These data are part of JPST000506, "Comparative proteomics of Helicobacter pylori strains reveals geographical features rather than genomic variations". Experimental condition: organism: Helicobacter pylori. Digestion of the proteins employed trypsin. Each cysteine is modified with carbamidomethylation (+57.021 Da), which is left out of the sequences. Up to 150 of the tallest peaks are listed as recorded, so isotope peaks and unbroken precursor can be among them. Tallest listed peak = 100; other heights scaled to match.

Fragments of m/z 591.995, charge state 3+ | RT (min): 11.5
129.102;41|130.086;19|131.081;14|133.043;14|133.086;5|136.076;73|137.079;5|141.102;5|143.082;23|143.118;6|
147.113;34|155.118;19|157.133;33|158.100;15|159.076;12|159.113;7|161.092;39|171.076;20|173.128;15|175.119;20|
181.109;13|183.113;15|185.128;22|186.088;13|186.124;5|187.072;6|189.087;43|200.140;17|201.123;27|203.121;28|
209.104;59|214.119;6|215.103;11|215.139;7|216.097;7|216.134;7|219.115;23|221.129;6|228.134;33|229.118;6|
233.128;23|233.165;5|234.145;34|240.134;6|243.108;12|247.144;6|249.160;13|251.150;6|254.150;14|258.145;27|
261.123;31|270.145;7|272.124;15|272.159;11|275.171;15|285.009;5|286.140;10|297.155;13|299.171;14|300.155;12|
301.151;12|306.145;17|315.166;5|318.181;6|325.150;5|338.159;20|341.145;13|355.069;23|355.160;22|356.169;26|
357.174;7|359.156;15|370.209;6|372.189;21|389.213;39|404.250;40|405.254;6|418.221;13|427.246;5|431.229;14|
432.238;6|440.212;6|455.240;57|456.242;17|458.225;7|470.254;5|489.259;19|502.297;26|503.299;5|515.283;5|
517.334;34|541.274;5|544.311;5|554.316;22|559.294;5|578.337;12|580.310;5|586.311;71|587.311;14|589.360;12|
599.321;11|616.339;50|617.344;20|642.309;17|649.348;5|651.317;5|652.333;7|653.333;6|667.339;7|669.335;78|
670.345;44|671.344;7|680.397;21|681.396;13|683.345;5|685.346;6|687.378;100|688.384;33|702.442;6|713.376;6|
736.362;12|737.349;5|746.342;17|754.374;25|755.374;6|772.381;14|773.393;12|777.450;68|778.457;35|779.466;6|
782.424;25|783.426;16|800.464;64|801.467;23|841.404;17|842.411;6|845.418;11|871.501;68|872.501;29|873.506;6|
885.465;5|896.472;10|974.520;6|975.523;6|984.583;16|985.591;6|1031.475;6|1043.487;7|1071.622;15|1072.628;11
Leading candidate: STTSVNLSIALANLNQK - 0.99
Modified residues: none
Chemical formula: C75H132N22O27
Theoretical neutral mass: 1772.9632 Da
Explained intensity: 34%
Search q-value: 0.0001
Source protein: Iron-sulfur cluster carrier protein (mrp, O24999)
Protein positions: 112-128
Species: Helicobacter pylori
Observed mass: 1772.963 Da
Order not fixed by the main ion series: S1-T2, T3-L7
Fragment annotation: 147.113 -> y1 | 275.171 -> y2 | 389.213 -> y3 | 502.297 -> y4 | 616.339 -> y5 | 687.378 -> y6 | 800.464 -> y7 | 871.501 -> y8 | 984.583 -> y9 | 1071.622 -> y10 | 189.087 -> b2 | 974.520 -> b10 | 129.102 -> y1-H2O | 130.086 -> y1-NH3 | 258.145 -> y2-NH3 | 372.189 -> y3-NH3 | 599.321 -> y5-NH3 | 171.076 -> b2-H2O | 272.124 -> b3-H2O | 359.156 -> b4-H2O | 458.225 -> b5-H2O | 685.346 -> b7-H2O | 772.381 -> b8-H2O | 885.465 -> b9-H2O | 161.092 -> a2 | 254.150 -> internal SIA-H2O | 272.159 -> internal SIA | 297.155 -> internal NLS-H2O | 299.171 -> internal LAN | 301.151 -> internal SVN | 315.166 -> internal NLS | 370.209 -> internal ALAN | 503.299 -> y4 isotope | 617.344 -> y5 isotope | 688.384 -> y6 isotope | 801.467 -> y7 isotope | 872.501 -> y8 isotope | 873.506 -> y8 2nd isotope | 975.523 -> b10 isotope | 985.591 -> y9 isotope | 1072.628 -> y10 isotope